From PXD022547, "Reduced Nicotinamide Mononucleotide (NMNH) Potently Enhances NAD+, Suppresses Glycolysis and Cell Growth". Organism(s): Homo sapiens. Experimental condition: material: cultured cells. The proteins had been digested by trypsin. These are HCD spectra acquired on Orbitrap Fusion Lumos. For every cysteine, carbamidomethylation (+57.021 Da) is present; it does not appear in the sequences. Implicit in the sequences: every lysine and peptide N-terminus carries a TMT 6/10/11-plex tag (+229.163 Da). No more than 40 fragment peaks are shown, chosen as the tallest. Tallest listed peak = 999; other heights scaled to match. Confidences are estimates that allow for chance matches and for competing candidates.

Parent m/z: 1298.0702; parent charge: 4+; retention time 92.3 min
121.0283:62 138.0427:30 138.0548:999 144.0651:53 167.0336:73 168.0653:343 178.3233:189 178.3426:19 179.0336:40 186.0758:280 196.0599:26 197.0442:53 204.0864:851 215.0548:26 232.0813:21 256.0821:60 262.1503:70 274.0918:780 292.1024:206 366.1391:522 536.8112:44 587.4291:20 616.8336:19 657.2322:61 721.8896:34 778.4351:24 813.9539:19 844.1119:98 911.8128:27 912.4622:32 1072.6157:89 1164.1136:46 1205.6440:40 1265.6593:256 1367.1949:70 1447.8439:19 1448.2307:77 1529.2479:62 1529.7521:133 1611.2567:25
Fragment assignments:
ion	m/z
HexNAc fragment oxonium	138.0548
HexNAc fragment oxonium	144.0651
HexNAc-2H2O oxonium	168.0653
HexNAc-H2O oxonium	186.0758
HexNAc oxonium	204.0864
y(2)	262.1503
NeuAc-H2O oxonium	274.0918
NeuAc oxonium	292.1024
HexHexNAc oxonium	366.1391
b(5) 2+	536.8112
b(1)	587.4291
b(6) 2+	616.8336
HexHexNAcNeuAc oxonium	657.2322
b(8) 2+	721.8896
b(9) 2+	778.4351
b(10) 2+	813.9539
Y1 3+	844.1119
Y2 3+	911.8128
b(5)	1072.6157
Y0 2+	1164.1136
Y1 2+	1265.6593
Y2 2+	1367.1949
Y3 2+	1448.2307
Y4 2+	1529.2479
Y4 2+ M+1	1529.7521
Hits:
1. KLCPDCPLLAPLN(HexNAc5Hex6NeuAc3)DSR selected as M+1, 90%
PTMs: an N-glycan of composition HexNAc5Hex6NeuAc3 on N13 | Calculated mass: 5187.2544 Da | Matched intensity: 88% | Bonds covered: 7 of 15 | Species: Bos taurus | Observed mass: 5188.252 Da (M+1 peak) | Order taken from the database: L2-D5, P7-L8, P11-D14, S15-R16